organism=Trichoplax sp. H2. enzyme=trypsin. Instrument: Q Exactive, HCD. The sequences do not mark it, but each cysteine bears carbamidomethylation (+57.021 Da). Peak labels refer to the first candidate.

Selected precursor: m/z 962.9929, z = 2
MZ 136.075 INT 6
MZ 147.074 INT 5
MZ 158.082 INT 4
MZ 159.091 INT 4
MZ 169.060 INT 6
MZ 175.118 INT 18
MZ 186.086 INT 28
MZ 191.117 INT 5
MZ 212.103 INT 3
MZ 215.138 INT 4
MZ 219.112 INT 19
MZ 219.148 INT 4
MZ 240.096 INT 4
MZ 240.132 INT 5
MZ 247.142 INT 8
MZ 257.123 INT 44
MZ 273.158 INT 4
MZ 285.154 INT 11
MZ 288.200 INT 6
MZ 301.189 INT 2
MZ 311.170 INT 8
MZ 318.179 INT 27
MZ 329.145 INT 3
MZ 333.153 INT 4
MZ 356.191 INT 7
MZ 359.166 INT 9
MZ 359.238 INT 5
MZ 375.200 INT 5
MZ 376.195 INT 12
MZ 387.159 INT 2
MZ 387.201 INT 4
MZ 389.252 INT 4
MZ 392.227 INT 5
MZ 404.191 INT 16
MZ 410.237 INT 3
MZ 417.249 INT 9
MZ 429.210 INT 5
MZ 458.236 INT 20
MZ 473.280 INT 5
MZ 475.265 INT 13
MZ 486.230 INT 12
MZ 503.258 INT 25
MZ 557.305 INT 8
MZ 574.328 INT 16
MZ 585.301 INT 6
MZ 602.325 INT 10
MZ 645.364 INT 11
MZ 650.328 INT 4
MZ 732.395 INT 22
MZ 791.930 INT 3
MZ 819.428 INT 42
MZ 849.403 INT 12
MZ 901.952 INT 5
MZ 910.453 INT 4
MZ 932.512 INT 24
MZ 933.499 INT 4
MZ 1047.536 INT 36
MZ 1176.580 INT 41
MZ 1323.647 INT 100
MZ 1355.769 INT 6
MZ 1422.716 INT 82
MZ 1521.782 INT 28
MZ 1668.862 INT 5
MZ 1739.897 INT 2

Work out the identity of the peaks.
- y(1) +R, 175.118
- y(2) +L, 288.200
- y(3) +A, 359.238
- y(4) +N, 473.280
- y(5) +T, 574.328
- y(6) +A, 645.364
- y(7) +S, 732.395
- y(8) +S, 819.428
- y(9) +I, 932.512
- y(10) +D, 1047.536
- y(11) +E, 1176.580
- y(12) +F, 1323.647
- y(13) +V, 1422.716
- y(14) +V, 1521.782
- y(15) +F, 1668.862
- y(16) +A, 1739.897
- b(2) +GQ, 186.086
- b(3) +A, 257.123
- b(4) +F, 404.191
- b(5) +V, 503.258
- b(6) +V, 602.325
- y(5)-NH3, 557.305
- b(2)-NH3, 169.060
- b(3)-NH3, 240.096
- b(5)-NH3, 486.230
- b(6)-NH3, 585.301
- a(4), 376.195
- a(5), 475.265
- AF-CO internal, 191.117
- AF internal, 219.112
- FV-CO internal, 219.148
- FV internal, 247.142
- AFV internal, 318.179
- AFVV internal, 417.249

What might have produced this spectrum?
GQAFVVFEDISSATNALR
Est. probability: 99%

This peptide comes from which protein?
RRM domain-containing protein (TRIADDRAFT_18899, B3RKP7, Trichoplax adhaerens), residues 52 to 69.

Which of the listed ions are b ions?
b2, b3, b4, b5 and b6.

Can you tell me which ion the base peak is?
What appears at m/z 1323.647 is y(12), namely the last 12 residues (FEDISSATNALR), charge 1+.